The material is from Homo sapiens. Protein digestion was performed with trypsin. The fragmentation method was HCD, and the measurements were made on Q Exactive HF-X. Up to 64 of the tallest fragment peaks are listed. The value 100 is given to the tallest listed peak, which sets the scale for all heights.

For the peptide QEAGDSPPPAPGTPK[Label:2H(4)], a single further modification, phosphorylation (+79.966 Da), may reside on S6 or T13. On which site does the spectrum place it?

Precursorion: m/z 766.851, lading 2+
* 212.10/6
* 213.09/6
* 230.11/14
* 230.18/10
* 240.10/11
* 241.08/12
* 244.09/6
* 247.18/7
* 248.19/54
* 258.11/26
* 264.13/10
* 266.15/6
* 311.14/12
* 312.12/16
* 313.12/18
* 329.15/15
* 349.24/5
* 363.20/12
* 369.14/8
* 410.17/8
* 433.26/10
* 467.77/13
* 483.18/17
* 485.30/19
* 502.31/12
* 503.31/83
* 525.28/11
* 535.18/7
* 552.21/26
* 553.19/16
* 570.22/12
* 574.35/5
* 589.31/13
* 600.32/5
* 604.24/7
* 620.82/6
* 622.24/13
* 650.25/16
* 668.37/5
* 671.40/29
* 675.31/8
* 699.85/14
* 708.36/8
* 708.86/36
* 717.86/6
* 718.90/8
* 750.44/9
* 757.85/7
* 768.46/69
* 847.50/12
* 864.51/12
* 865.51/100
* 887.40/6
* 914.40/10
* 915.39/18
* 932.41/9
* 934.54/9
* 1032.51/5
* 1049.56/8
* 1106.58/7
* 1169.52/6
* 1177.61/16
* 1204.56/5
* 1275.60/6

Modified at S6: QEAGDS[Phospho]PPPAPGTPK[Label:2H(4)]. ion(s): y5+ at 503.31, y8+ at 768.46 and y9+ at 865.51 | fits: S6 | does not fit: T13.

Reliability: 0.99
Assignments: 248.19 y2+; 349.24 y3+; 503.31 y5+; 574.35 y6+; 671.40 y7+; 768.46 y8+; 865.51 y9+; 433.26 y9++; 1032.51 y10+; 1204.56 y12+; 1275.60 y13+; 258.11 b2+; 329.15 b3+; 230.18 y2-H2O+; 485.30 y5-H2O+; 750.44 y8-H2O+; 847.50 y9-H2O+; 934.54 y10-H3PO4+; 467.77 y10-H3PO4++; 1049.56 y11-H3PO4+; 525.28 y11-H3PO4++; 1106.58 y12-H3PO4+; 1177.61 y13-H3PO4+; 589.31 y13-H3PO4++; 240.10 b2-H2O+; 241.08 b2-NH3+; 311.14 b3-H2O+; 312.12 b3-NH3+; 369.14 b4-NH3+; 483.18 b5-H2O+; 570.22 b6-H3PO4+; 932.41 b10-H3PO4+; 230.11 a2+; 717.86 precursor-H3PO4++; 757.85 precursor-H2O++; 244.09 int. AGD; 266.15 int. PPA; 363.20 int. PPPA